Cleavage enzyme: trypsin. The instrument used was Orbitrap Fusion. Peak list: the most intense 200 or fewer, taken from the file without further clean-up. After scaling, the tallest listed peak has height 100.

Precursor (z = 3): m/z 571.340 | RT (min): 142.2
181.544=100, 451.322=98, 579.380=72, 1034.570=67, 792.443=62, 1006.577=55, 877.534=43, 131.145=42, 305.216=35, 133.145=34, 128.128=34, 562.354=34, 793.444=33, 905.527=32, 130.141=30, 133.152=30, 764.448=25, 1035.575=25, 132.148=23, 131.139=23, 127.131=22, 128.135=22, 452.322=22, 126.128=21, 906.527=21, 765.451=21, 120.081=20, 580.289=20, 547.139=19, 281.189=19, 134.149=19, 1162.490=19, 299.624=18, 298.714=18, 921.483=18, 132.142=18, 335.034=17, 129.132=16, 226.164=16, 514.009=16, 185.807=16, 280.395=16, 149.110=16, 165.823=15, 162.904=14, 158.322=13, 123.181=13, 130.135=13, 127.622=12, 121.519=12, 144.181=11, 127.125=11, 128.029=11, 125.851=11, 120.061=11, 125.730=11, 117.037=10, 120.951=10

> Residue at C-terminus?
Lysine, symbol K.

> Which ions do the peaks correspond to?
120.081 (imm(F)), 126.128 (reporter ion), 127.125 (reporter ion), 127.131 (reporter ion), 128.128 (reporter ion), 128.135 (reporter ion), 129.132 (reporter ion), 130.135 (reporter ion), 130.141 (reporter ion), 131.139 (reporter ion), 131.145 (reporter ion), 132.142 (reporter ion), 132.148 (reporter ion), 133.145 (reporter ion), 133.152 (reporter ion), 134.149 (reporter ion), 226.164 (y1++), 305.216 (intact tag), 451.322 (y1+), 452.322 (y1+ isotope), 562.354 (y2-NH3+), 579.380 (y2+), 580.289 (b4+), 764.448 (a6+), 765.451 (a6+ isotope), 792.443 (b6+), 793.444 (b6+ isotope), 877.534 (a7+), 905.527 (b7+), 906.527 (b7+ isotope), 1006.577 (a8+), 1034.570 (b8+), 1035.575 (b8+ isotope)

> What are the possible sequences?
1. FFREVLLEVQK[TMTpro] (prob. 0.99)